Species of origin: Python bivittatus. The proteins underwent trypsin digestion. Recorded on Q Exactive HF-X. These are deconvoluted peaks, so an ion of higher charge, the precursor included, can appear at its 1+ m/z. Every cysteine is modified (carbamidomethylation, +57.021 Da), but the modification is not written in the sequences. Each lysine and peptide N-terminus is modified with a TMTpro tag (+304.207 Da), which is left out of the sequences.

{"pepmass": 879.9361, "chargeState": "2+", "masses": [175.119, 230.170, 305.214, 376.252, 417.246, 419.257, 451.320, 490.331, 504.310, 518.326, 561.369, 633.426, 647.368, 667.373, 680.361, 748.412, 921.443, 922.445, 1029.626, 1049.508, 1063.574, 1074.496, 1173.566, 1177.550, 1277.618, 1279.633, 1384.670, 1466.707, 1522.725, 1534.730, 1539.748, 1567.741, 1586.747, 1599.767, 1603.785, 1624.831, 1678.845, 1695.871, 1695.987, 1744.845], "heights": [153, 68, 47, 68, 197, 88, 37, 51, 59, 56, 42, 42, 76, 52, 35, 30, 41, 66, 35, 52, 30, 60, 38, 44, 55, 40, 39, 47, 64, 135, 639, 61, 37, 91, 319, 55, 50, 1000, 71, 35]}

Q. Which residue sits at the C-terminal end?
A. The residue is arginine (R).

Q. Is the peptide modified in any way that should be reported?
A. Yes, record oxidation on M5.

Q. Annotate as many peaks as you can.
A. 417.246 [y3] | 175.119 [y1] | 419.257 [b1] | 647.368 [b3] | 1567.741 [b11-NH3] | 518.326 [b2] | 490.331 [a2] | 305.214 [tag ion] | 1177.550 [y10-CH4SO] | 748.412 [b4]

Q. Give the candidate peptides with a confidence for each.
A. NVETM[Oxidation]NFADIER (high, 99%)

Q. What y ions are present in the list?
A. y1 and y3.

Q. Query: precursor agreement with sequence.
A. Calculation gives m/z 879.9362, hence an error of -0.1 ppm.

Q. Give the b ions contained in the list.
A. b1, b2, b3 and b4.

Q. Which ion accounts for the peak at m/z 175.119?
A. The ion y1 accounts for m/z 175.119: the last residue (R), charge 1+.